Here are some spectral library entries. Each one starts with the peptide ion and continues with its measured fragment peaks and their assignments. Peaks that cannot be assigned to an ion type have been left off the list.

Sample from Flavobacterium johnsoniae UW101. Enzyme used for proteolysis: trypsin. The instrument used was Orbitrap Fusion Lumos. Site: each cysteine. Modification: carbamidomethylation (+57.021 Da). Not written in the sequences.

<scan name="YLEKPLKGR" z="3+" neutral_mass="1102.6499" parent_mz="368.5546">
<m_z>112.09 136.07 157.11 158.09 175.12 214.13 215.14 232.14 243.13 249.16 285.69 339.24 341.22 343.21 349.74 360.23 405.25 470.80 473.32 517.26 553.34 570.37 698.46 827.50</m_z>
<rel_int>5 100 8 2 9 5 4 7 2 13 12 4 3 4 6 11 5 3 8 2 6 90 7 3</rel_int>
<ann>"imm(R-NH3)" "imm(Y)" "y(1)-H2O" "y(1)-NH3" "y(1)" "y(2)-H2O" "int. LE-CO" "y(2)" "int. LE" "a(2)" "y(5) 2+" "int. KPL" "y(6)-NH3 2+" "y(3)-NH3" "y(6) 2+" "y(3)" "y(7)-H2O 2+" "y(8) 2+" "y(4)" "b(4)-NH3" "y(5)-NH3" "y(5)" "y(6)" "y(7)"</ann>
</scan>
Match confidence: 99%

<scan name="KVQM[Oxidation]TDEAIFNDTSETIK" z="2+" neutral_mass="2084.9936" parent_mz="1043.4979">
<m_z>210.16 217.08 228.13 228.17 230.08 245.08 260.20 262.12 276.10 300.12 316.11 318.13 331.12 338.22 339.20 356.23 361.24 377.14 417.16 439.26 472.27 490.28 577.32 655.34 678.36 719.34 733.33 793.39 855.41 889.42 907.43 919.41 968.50 1004.50 1011.50 1032.50 1036.49 1037.49 1054.50 1115.56 1167.58 1179.57 1238.62 1344.63 1367.66 1368.66 1408.63 1482.68 1583.74 1666.76</m_z>
<rel_int>9 20 13 15 8 12 35 8 14 20 11 10 12 17 14 24 45 27 10 21 9 20 30 21 47 14 9 24 17 12 46 44 25 8 32 64 11 13 100 16 45 19 30 9 15 16 9 20 18 11</rel_int>
<ann>"b(2)-H2O" "int. TD" "int. VQ" "b(2)" "int. ND" "int. DE" "y(2)" "int. FN" "int. QM[Oxidation]" "int. TSE-H2O" "int. DEA" "int. TSE" "int. NDT" "b(3)-H2O" "b(3)-NH3" "b(3)" "y(3)" "int. QM[Oxidation]T" "int. TDEA" "b(4)-CH4SO" "y(4)-H2O" "y(4)" "y(5)" "b(6)-CH4SO" "y(6)" "b(6)" "y(13)-NH3 2+" "y(7)" "b(8)-CH4SO" "y(8)-H2O" "y(8)" "b(8)" "b(9)-CH4SO" "a(9)" "precursor-CH4SO 2+" "b(9)" "y(9)-H2O" "y(9)-H2O M+1" "y(9)" "b(10)-CH4SO" "y(10)" "b(10)" "y(11)" "b(12)-CH4SO" "y(12)" "y(12) M+1" "b(12)" "y(13)" "y(14)" "y(15)-CH4SO"</ann>
</scan>
Match confidence: 99%

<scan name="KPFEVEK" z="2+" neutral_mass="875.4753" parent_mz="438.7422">
<m_z>101.11 102.05 120.08 129.10 130.09 147.11 201.12 208.14 209.13 217.13 226.15 229.12 245.13 258.14 276.15 277.12 355.21 357.21 373.22 374.17 374.69 375.22 376.18 429.74 430.23 473.24 484.25 485.24 486.25 502.26 504.26 583.32 601.33 602.28 651.33 712.36 713.35 730.37 748.38</m_z>
<rel_int>10 8 5 87 27 31 4 3 4 17 11 7 24 17 15 13 8 3 3 67 26 23 7 5 9 29 4 4 9 6 19 3 8 17 36 3 4 14 100</rel_int>
<ann>"a(1)" "imm(E)" "imm(F)" "y(1)-H2O" "y(1)-NH3" "y(1)" "int. EV-CO" "b(2)-H2O" "b(2)-NH3" "int. PF-CO" "b(2)" "int. EV" "int. PF" "y(2)-H2O" "y(2)" "int. FE" "b(3)-H2O" "y(3)-H2O" "b(3)" "int. PFE" "y(6) 2+" "y(3)" "int. FEV" "precursor-H2O 2+" "precursor-NH3 2+" "int. PFEV" "b(4)-H2O" "b(4)-NH3" "y(4)-H2O" "b(4)" "y(4)" "b(5)-H2O" "b(5)" "int. PFEVE" "y(5)" "b(6)-H2O" "b(6)-NH3" "b(6)" "y(6)"</ann>
</scan>
Match confidence: 99%

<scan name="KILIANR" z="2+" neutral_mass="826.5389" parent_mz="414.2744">
<m_z>101.11 112.09 157.11 158.09 175.12 199.18 214.19 224.17 225.16 227.17 242.19 272.13 289.16 343.17 360.20 456.25 473.28 569.34 586.36 699.45</m_z>
<rel_int>6 2 2 4 17 5 4 4 4 7 5 6 4 4 10 2 22 4 100 38</rel_int>
<ann>"a(1)" "imm(R-NH3)" "y(1)-H2O" "y(1)-NH3" "y(1)" "int. IL-CO" "a(2)" "b(2)-H2O" "b(2)-NH3" "int. IL" "b(2)" "y(2)-NH3" "y(2)" "y(3)-NH3" "y(3)" "y(4)-NH3" "y(4)" "y(5)-NH3" "y(5)" "y(6)"</ann>
</scan>
Match confidence: 99%

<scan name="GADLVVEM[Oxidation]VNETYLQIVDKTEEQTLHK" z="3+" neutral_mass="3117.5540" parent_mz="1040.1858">
<m_z>171.15 185.16 199.14 201.12 213.16 229.12 242.15 244.09 251.15 259.07 266.16 277.08 284.17 327.13 328.19 329.18 343.16 345.14 357.18 358.14 376.15 405.21 428.25 456.24 475.22 490.19 498.30 609.34 626.36 755.40 884.44 967.48 985.49 1095.05 1095.56 1113.59 1210.59 1228.61 1327.68 1423.73 1440.76 1551.79 1568.82 1681.90 1844.96</m_z>
<rel_int>7 10 7 17 8 14 5 100 6 6 15 7 23 12 12 42 18 6 51 10 20 5 24 29 6 14 8 6 5 6 9 7 20 5 10 26 7 25 26 6 24 12 14 13 7</rel_int>
<ann>"int. VV-CO" "int. LV-CO" "int. VV" "int. DL-CO" "int. LV" "int. DL" "int. LQ" "b(3)" "int. LH" "int. EM[Oxidation]-H2O" "y(2)-H2O" "int. EM[Oxidation]" "y(2)" "int. NET-H2O" "int. DLV" "a(4)" "int. VNE" "int. NET" "b(4)" "int. VEM[Oxidation]-H2O" "int. VEM[Oxidation]" "int. YLQ" "a(5)" "b(5)" "int. VVEM[Oxidation]" "int. EM[Oxidation]VN" "y(4)" "y(5)-NH3" "y(5)" "y(6)" "y(7)" "y(8)-H2O" "y(8)" "y(18) 2+" "y(18) 2+ M+1" "y(9)" "y(10)-H2O" "y(10)" "y(11)" "y(12)-NH3" "y(12)" "y(13)-NH3" "y(13)" "y(14)" "y(15)"</ann>
</scan>
Match confidence: 99%

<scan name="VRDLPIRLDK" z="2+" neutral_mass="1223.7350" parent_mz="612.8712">
<m_z>129.10 130.09 147.11 239.15 256.18 291.17 354.18 371.20 425.76 482.31 484.29 539.82 595.35 603.87 604.36 694.42 741.46 833.50 854.54 969.57 1108.65</m_z>
<rel_int>36 10 18 27 10 7 16 27 25 8 12 100 9 29 55 9 19 11 29 27 7</rel_int>
<ann>"y(1)-H2O" "y(1)-NH3" "y(1)" "b(2)-NH3" "b(2)" "b(5) 2+" "b(3)-NH3" "b(3)" "b(7) 2+" "b(8) 2+" "b(4)" "b(9) 2+" "int. PIRLD" "precursor-H2O 2+" "precursor-NH3 2+" "b(6)" "y(6)" "b(7)-NH3" "y(7)" "y(8)" "y(9)-NH3"</ann>
</scan>
Match confidence: 99%